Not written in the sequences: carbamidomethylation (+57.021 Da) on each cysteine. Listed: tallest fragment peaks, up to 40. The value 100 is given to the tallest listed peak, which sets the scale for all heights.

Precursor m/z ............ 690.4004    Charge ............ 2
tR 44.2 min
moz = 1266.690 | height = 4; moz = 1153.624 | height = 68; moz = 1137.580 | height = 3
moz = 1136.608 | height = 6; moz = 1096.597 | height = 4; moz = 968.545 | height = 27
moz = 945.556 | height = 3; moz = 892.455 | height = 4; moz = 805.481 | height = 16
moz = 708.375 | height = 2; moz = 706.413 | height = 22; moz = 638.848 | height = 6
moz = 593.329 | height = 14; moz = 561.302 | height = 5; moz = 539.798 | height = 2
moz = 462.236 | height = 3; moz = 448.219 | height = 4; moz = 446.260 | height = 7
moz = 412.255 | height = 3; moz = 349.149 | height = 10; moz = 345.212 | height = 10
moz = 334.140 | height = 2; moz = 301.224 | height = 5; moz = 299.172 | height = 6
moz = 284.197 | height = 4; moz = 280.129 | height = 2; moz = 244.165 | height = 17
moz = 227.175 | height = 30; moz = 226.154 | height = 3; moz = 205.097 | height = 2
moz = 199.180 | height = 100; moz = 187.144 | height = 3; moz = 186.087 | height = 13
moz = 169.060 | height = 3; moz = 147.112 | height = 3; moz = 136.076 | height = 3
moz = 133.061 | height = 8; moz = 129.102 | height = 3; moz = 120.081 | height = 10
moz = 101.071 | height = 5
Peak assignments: y_1 147.112, y_2 244.165, y_3 345.212, y_4 446.260, y_5 593.329, y_6 706.413, y_7 805.481, y_8 968.545, y_9 1096.597, y_10 1153.624, b_2 227.175, b_3 284.197, b_4 412.255, y_1-H2O 129.102, y_2-H2O 226.154, y_9-H2O^2 539.798, y_10-NH3 1136.608, a_2 199.180, internal-GQ 186.087, internal-IGQ 299.172, internal-GQY 349.149, internal-GQYV 448.219, internal-IGQY 462.236, imm. Q 101.071, imm. F 120.081, imm. Y 136.076
Proposed peptides:
1. LIGQYVLFTTPK | 99%
Chemical formula: C67H106N14O17 | Theoretical neutral mass: 1378.7860 Da | Bond coverage: 10 of 11 | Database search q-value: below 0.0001 | Source protein: Staphylococcal nuclease domain-containing protein 1 (NEZAVI_LOCUS5186, A0A9P0EE14) | Organism: Nezara viridula | Residues the ladder does not order: none

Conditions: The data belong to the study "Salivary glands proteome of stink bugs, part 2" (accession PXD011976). Species: Nezara viridula. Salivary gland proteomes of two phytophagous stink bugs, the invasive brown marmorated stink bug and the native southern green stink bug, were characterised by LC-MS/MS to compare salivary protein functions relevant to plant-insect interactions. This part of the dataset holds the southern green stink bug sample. Proteins were subjected to digestion with trypsin. Recorded on Q Exactive Plus.